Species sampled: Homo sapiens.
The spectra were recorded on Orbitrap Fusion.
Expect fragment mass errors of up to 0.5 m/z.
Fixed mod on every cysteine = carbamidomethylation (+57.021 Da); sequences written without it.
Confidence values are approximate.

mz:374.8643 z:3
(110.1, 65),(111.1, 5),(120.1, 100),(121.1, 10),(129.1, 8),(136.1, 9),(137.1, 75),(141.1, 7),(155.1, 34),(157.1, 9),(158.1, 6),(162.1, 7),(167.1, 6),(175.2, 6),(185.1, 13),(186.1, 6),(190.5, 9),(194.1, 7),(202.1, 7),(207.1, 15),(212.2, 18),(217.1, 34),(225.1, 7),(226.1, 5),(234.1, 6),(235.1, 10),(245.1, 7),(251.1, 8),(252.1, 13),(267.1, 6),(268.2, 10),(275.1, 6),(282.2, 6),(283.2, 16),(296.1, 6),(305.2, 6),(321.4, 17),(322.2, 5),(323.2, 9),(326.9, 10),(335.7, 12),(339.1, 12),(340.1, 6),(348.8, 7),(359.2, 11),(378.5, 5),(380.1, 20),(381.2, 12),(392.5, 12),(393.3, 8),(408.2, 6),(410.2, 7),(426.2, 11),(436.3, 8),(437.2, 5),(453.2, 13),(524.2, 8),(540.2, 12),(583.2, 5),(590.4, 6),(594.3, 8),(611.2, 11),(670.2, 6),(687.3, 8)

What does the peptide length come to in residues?
10 residues.

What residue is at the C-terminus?
Lysine (K).

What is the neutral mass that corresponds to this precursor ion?
1121.571 Da, the result of (m/z minus 1.00728) times 3.

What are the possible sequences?
1. PFSNSHNALK[Label:13C(6)15N(2)]: 0.99

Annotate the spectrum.
110.1	H immonium
120.1	F immonium
137.1	y1-H2O
155.1	y1
217.1	a2
245.1	b2
251.1	y2-NH3
267.1	b5++
268.2	y2
326.9	b6-H2O++
335.7	b6++
339.1	y3 or y6++
392.5	b7++
436.3	y4-NH3
453.2	y4
590.4	y5
670.2	b6

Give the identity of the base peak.
m/z 120.1 = F immonium; the immonium ion of phenylalanine.

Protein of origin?
Creatine kinase B-type (CKB, P12277), residues 2 to 11.